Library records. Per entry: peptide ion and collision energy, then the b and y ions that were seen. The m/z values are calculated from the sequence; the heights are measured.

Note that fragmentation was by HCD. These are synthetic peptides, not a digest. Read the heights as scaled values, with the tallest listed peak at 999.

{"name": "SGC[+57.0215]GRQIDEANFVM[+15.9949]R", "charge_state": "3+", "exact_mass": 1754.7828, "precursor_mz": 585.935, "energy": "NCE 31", "ions": [[145.061, 370, "b2"], [175.119, 300, "y1"], [211.115, 20, "y3^2+"], [259.611, 20, "b5^2+"], [284.649, 140, "y4^2+"], [305.091, 240, "b3"], [322.154, 390, "y2"], [323.640, 200, "b6^2+"], [341.671, 70, "y5^2+"], [377.189, 30, "y6^2+"], [380.182, 70, "b7^2+"], [421.223, 869, "y3"], [437.695, 539, "b8^2+"], [502.217, 350, "b9^2+"], [518.214, 140, "b5"], [537.735, 110, "b10^2+"], [568.291, 779, "y4"], [594.757, 90, "b11^2+"], [646.273, 569, "b6"], [668.291, 80, "b12^2+"], [682.334, 999, "y5"], [697.846, 40, "y11^2+"], [726.357, 460, "y12^2+"], [753.371, 450, "y6"], [759.357, 380, "b7"], [806.372, 280, "y13^2+"], [834.883, 120, "y14^2+"], [874.384, 509, "b8"], [882.414, 230, "y7"], [997.441, 240, "y8"], [1003.426, 310, "b9"], [1074.463, 240, "b10"], [1188.506, 90, "b11"]]}

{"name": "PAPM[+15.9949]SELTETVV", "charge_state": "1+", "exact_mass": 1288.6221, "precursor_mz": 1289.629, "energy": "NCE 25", "ions": [[413.185, 226, "b4"], [629.260, 476, "b6"], [742.344, 714, "b7"], [843.392, 333, "b8"], [972.434, 488, "b9"], [1073.482, 714, "b10"], [1121.539, 999, "y10"], [1172.550, 939, "b11"]]}

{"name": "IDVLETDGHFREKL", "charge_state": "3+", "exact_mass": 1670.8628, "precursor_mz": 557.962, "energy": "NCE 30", "ions": [[229.118, 480, "b2"], [260.197, 40, "y2"], [328.187, 210, "b3"], [443.748, 120, "y7^2+"], [501.262, 50, "y8^2+"], [545.341, 50, "y4"], [551.786, 230, "y9^2+"], [616.307, 569, "y10^2+"], [672.849, 849, "y11^2+"], [692.409, 80, "y5"], [722.383, 949, "y12^2+"], [770.891, 70, "b13^2+"], [779.897, 999, "y13^2+"], [829.468, 40, "y6"], [886.489, 160, "y7"], [1001.516, 50, "y8"], [1102.564, 100, "y9"], [1231.607, 80, "y10"], [1344.691, 30, "y11"]]}